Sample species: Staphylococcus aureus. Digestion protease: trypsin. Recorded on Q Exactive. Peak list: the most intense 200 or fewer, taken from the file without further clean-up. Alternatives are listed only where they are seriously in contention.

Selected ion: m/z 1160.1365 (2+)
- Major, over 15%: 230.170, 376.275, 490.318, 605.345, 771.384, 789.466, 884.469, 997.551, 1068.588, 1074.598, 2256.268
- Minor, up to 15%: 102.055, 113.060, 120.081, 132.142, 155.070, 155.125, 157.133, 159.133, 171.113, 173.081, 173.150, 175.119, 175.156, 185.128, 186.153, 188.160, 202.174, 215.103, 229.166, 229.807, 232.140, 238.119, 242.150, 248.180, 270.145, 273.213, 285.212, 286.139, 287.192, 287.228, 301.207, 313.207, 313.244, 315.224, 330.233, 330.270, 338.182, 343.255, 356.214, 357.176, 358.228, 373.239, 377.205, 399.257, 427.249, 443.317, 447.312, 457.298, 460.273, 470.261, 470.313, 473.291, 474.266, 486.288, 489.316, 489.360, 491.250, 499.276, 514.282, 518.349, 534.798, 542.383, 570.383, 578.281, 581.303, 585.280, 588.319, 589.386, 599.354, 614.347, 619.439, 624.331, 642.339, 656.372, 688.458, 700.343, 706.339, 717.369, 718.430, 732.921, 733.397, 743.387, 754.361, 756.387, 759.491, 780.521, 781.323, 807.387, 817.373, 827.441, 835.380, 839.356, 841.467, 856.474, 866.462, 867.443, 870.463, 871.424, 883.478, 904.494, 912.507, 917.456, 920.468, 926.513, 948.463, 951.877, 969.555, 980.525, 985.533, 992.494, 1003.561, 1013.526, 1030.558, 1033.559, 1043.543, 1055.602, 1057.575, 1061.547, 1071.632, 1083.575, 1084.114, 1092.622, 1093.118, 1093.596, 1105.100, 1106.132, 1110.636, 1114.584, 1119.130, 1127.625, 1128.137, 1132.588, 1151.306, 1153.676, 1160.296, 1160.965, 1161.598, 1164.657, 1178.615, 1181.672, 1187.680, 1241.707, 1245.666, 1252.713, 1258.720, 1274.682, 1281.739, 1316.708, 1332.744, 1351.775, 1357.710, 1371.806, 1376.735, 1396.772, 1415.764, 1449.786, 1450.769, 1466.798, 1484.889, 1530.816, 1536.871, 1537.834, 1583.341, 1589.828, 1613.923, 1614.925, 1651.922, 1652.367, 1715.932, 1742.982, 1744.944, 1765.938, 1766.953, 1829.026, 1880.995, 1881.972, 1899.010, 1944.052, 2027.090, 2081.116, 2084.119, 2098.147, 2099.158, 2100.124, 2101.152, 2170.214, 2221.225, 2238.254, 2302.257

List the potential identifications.
[+229.1629]-M[+15.9949]NSQELLAIAVDAIDNK[+229.1629]
Conf.: secure
Runners-up: n/a

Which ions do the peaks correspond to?
y_1	376.275
y_2	490.318
y_3	605.345
y_4	718.430
y_5	789.466
y_6	904.494
y_7	1003.561
y_8	1074.598
y_9	1187.680
y_10	1258.720
y_11	1371.806
y_12	1484.889
y_13	1613.923
y_15	1829.026
b_1	377.205
b_2	491.250
b_3	578.281
b_4	706.339
b_5	835.380
b_6	948.463
b_7	1061.547
b_8	1132.588
b_9	1245.666
b_10	1316.708
b_11	1415.764
b_12	1530.816
y_2-NH3	473.291
y_3-NH3	588.319
y_8-NH3	1057.575
b_2-CH4SO	427.249
b_3-CH4SO	514.282
b_4-CH4SO	642.339
b_5-CH4SO	771.384
b_5-H2O	817.373
b_6-CH4SO	884.469
b_7-CH4SO	997.551
b_7-H2O	1043.543
b_8-CH4SO	1068.588
b_8-H2O	1114.584
b_9-CH4SO	1181.672
b_10-CH4SO	1252.713
b_11-CH4SO	1351.775
b_12-CH4SO	1466.798
b_13-CH4SO	1537.834
a_5	807.387
a_6	920.468
a_7	1033.559
prec-CH4SO++	1128.137
int(AVD)	286.139
int(AVDA)	357.176
immonium E	102.055
tag ion	230.170

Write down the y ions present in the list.
y1, y2, y3, y4, y5, y6, y7, y8, y9, y10, y11, y12, y13 and y15.

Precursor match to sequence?
Using the theoretical m/z of 1160.1351, one obtains an error of +1.2 ppm.

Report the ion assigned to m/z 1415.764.
What appears at m/z 1415.764 is b_11, namely the first 11 residues (MNSQELLAIAV), charge 1+.